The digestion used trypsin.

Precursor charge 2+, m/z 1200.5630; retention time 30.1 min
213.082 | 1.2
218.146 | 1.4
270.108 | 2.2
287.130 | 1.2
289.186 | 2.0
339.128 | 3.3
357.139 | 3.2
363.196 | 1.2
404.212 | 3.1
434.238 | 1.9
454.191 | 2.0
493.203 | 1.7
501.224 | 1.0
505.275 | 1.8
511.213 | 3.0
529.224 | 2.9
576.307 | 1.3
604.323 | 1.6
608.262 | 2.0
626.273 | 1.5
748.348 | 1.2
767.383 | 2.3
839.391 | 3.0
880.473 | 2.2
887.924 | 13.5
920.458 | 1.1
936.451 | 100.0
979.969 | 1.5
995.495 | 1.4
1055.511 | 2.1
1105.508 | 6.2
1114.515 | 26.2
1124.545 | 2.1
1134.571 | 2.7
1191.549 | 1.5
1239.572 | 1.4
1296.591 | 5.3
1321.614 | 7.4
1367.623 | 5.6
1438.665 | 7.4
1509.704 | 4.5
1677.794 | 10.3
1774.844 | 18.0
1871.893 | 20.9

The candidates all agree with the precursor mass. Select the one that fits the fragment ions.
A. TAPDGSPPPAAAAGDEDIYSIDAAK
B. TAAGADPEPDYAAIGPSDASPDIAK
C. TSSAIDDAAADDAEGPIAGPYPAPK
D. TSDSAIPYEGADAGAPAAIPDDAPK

Select A (TAPDGSPPPAAAAGDEDIYSIDAAK). b and y ions matched to peaks: 23 for A, 2 for B, 0 for C and 0 for D.

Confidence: 99%
Fragment assignments:
218.146 y2+
289.186 y3+
404.212 y4+
604.323 y6+
767.383 y7+
880.473 y8+
995.495 y9+
1124.545 y10+
1239.572 y11+
1296.591 y12+
1367.623 y13+
1438.665 y14+
1509.704 y15+
1677.794 y17+
839.391 y17++
1774.844 y18+
887.924 y18++
1871.893 y19+
936.451 y19++
979.969 y20++
1114.515 y23++
529.224 b6+
626.273 b7+
1105.508 y23-H2O++
511.213 b6-H2O+
608.262 b7-H2O+
501.224 a6+
1191.549 precursor-H2O++
270.108 int. PDG
357.139 int. PDGS
434.238 int. PPPAA
454.191 int. PDGSP
505.275 int. PPPAAA